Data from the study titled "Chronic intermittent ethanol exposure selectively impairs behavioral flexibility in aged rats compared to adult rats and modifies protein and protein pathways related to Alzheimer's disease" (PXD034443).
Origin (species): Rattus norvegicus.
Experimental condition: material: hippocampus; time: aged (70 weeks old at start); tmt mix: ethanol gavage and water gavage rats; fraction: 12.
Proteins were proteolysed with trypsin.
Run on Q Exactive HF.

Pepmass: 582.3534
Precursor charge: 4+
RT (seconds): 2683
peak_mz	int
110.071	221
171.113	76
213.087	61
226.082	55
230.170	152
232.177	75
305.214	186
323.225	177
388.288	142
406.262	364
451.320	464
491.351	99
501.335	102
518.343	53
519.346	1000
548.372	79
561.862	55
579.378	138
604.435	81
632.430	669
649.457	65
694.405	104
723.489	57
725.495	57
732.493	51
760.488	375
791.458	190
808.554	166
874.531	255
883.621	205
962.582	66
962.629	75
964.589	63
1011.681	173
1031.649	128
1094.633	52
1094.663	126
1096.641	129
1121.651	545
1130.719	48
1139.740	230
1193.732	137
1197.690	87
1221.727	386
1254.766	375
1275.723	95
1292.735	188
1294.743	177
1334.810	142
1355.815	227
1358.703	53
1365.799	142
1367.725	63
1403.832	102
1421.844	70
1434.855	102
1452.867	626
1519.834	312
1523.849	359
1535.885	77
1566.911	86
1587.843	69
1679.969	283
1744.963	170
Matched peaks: [(519.346, "b_2"), (632.430, "b_3"), (1452.867, "y_7"), (451.320, "y_1"), (760.488, "b_4"), (1254.766, "y_5"), (406.262, "b_1"), (874.531, "b_5"), (1139.740, "y_4"), (1355.815, "y_6"), (883.621, "y_2"), (305.214, "tag ion"), (1011.681, "y_3"), (1434.855, "y_7-18"), (501.335, "b_2-18"), (491.351, "a_2"), (1566.911, "y_8"), (604.435, "a_3"), (561.862, "y_4-17^2+"), (732.493, "a_4")]
Proposed peptide: (tmtpro)-TIIQNPTDQQK(tmtpro)K(tmtpro) 0.99
Formula: C84[13C]21H179N21[15N]6O30
Matched intensity: 49%
Bonds covered: 11 of 11
Species: Rattus norvegicus
Precursor neutral mass: 2325.384 Da
Order not fixed by the main ion series: none